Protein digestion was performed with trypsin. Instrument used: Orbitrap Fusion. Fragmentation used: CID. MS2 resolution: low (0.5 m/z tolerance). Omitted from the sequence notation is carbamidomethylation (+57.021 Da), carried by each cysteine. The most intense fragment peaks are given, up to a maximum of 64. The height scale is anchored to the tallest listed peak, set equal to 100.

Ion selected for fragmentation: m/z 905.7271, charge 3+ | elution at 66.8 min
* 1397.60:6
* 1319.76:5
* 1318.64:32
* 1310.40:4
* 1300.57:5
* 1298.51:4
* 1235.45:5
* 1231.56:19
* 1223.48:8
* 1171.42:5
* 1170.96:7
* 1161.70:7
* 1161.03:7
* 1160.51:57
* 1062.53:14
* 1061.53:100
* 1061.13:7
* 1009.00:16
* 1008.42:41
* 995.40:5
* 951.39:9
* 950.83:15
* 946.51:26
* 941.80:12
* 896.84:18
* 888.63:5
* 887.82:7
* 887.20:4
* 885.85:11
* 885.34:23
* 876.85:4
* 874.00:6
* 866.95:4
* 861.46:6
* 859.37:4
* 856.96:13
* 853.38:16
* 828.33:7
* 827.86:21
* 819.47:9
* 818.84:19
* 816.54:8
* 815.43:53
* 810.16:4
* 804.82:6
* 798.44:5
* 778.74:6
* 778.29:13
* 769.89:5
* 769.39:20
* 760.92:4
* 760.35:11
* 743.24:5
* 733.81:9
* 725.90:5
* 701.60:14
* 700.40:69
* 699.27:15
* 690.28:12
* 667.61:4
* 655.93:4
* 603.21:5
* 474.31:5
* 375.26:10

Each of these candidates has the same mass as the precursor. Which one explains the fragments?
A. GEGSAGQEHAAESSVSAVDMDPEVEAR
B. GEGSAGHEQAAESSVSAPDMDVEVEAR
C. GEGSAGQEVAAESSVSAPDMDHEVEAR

The answer is A.

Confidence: 99%
Annotation:
y3: 375.26
y4: 474.31
y5: 603.21
y6: 700.40
y7: 815.43
y8: 946.51
y9: 1061.53
y10: 1160.51
y11: 1231.56
y12: 1318.64
y17^2: 896.84
b9: 853.38
b11: 995.40
b14: 1298.51
b15: 1397.60
b17^2: 778.29
b18^2: 827.86
b19^2: 885.34
b20^2: 950.83
b21^2: 1008.42
b24^2: 1170.96
y7-NH3: 798.44
y12-H2O: 1300.57
b15-H2O^2: 690.28
b16-H2O^2: 733.81
b17-H2O^2: 769.39
b8-NH3 or b15^2: 699.27
b18-H2O^2 or y24-H2O^3: 818.84
y7+i: 816.54
y9+i: 1062.53
y12+i: 1319.76